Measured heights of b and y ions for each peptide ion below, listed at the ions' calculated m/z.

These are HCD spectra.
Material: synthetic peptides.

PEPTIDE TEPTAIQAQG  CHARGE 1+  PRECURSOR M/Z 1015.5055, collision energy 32
204.10 / 320 = y2
231.10 / 190 = b2
275.14 / 100 = y3
328.15 / 310 = b3
403.19 / 470 = y4
500.24 / 999 = b5
516.28 / 120 = y5
613.32 / 589 = b6
741.38 / 220 = b7
785.42 / 549 = y8
812.41 / 320 = b8

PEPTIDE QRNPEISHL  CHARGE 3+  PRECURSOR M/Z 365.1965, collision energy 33
132.10 / 110 = y1
200.11 / 33 = b3 2+
269.16 / 768 = y2
285.17 / 307 = b2
348.19 / 99 = y6 2+
356.19 / 571 = y3
399.21 / 999 = b3
469.28 / 285 = y4
496.26 / 33 = b4
598.32 / 121 = y5
625.31 / 110 = b5
695.37 / 22 = y6

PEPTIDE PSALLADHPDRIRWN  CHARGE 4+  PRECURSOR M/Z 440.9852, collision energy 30
133.06 / 60 = y1
185.09 / 130 = b2
256.13 / 190 = b3
365.19 / 100 = y8 3+
369.21 / 220 = b4
372.72 / 90 = y5 2+
403.21 / 20 = b8 2+
403.54 / 30 = y9 3+
427.21 / 50 = y10 3+
430.23 / 20 = y6 2+
464.91 / 130 = y11 3+
478.76 / 629 = y7 2+
482.30 / 80 = b5
502.60 / 90 = y12 3+
526.28 / 50 = y13 3+
547.29 / 999 = y8 2+
555.29 / 90 = y14 3+
604.80 / 330 = y9 2+
640.32 / 879 = y10 2+
668.36 / 60 = b7
696.86 / 979 = y11 2+
744.43 / 70 = y5
753.40 / 430 = y12 2+
788.92 / 50 = y13 2+

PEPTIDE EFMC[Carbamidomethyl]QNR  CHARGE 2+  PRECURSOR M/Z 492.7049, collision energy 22
175.12 / 80 = y1
277.12 / 220 = b2
289.13 / 190 = y4 2+
289.16 / 260 = y2
354.65 / 639 = y5 2+
408.16 / 30 = b3
417.22 / 490 = y3
428.18 / 90 = y6 2+
577.25 / 999 = y4
708.29 / 649 = y5
855.36 / 20 = y6

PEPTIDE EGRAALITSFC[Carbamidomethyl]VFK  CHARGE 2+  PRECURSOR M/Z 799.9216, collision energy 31
147.11 / 519 = y1
294.18 / 999 = y2
343.17 / 40 = b3
356.21 / 30 = b7 2+
393.25 / 220 = y3
406.73 / 30 = b8 2+
450.25 / 30 = b9 2+
485.25 / 30 = b5
523.79 / 30 = b10 2+
553.28 / 220 = y4
598.33 / 120 = b6
603.80 / 140 = b11 2+
653.33 / 30 = b12 2+
700.35 / 80 = y5
706.89 / 30 = y12 2+
711.41 / 340 = b7
735.40 / 410 = y13 2+
787.38 / 150 = y6
812.46 / 230 = b8
888.43 / 170 = y7
899.49 / 240 = b9
1001.51 / 90 = y8
1046.56 / 350 = b10
1114.60 / 40 = y9
1185.63 / 50 = y10
1206.59 / 350 = b11
1256.67 / 50 = y11
1305.66 / 519 = b12
1452.73 / 300 = b13

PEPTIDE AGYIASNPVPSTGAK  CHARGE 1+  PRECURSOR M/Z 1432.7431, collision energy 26
292.13 / 20 = b3
376.22 / 10 = y4
405.21 / 30 = b4
476.25 / 30 = b5
560.30 / 999 = y6
563.28 / 20 = b6
677.33 / 80 = b7
756.43 / 599 = y8
774.38 / 50 = b8
870.47 / 120 = y9
873.45 / 180 = b9
957.50 / 120 = y10
970.50 / 10 = b10
1028.54 / 120 = y11
1057.53 / 20 = b11
1141.62 / 30 = y12
1158.58 / 30 = b12
1286.64 / 50 = b14
1304.68 / 20 = y13

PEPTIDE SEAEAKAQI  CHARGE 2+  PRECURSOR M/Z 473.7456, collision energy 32
132.10 / 110 = y1
217.08 / 999 = b2
260.16 / 50 = y2
288.12 / 180 = b3
331.20 / 30 = y3
459.29 / 160 = y4
530.33 / 320 = y5
659.37 / 170 = y6
730.41 / 490 = y7
815.39 / 50 = b8

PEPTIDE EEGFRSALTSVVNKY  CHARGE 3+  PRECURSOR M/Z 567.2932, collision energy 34
182.08 / 675 = y1
259.09 / 135 = b2
262.15 / 27 = y4 2+
310.18 / 783 = y2
311.68 / 54 = y5 2+
355.20 / 54 = y6 2+
389.18 / 95 = b7 2+
405.72 / 54 = y7 2+
424.22 / 756 = y3
496.25 / 27 = b9 2+
523.29 / 999 = y4
619.28 / 13 = b5
622.36 / 405 = y5
692.88 / 27 = y12 2+
706.32 / 40 = b6
709.39 / 486 = y6
721.39 / 230 = y13 2+
777.35 / 310 = b7
785.91 / 27 = y14 2+
810.44 / 270 = y7
890.44 / 283 = b8
923.52 / 40 = y8
991.48 / 67 = b9
1078.52 / 81 = b10
1177.58 / 27 = b11

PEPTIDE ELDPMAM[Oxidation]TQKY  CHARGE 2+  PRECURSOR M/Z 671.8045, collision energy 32
182.08 / 150 = y1
243.13 / 170 = b2
310.18 / 549 = y2
358.16 / 80 = b3
438.23 / 80 = y3
444.70 / 30 = y7 2+
455.21 / 10 = b4
493.23 / 999 = y8 2+
539.28 / 280 = y4
550.74 / 50 = y9 2+
586.25 / 20 = b5
657.29 / 30 = b6
686.32 / 170 = y5
757.35 / 380 = y6
888.40 / 250 = y7
985.45 / 899 = y8
1100.48 / 220 = y9

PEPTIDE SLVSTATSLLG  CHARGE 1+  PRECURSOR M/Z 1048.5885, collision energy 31
189.12 / 111 = y2
201.12 / 962 = b2
300.19 / 962 = b3
387.22 / 518 = b4
488.27 / 259 = b5
559.31 / 999 = b6
660.36 / 555 = b7
747.39 / 240 = b8
860.47 / 204 = b9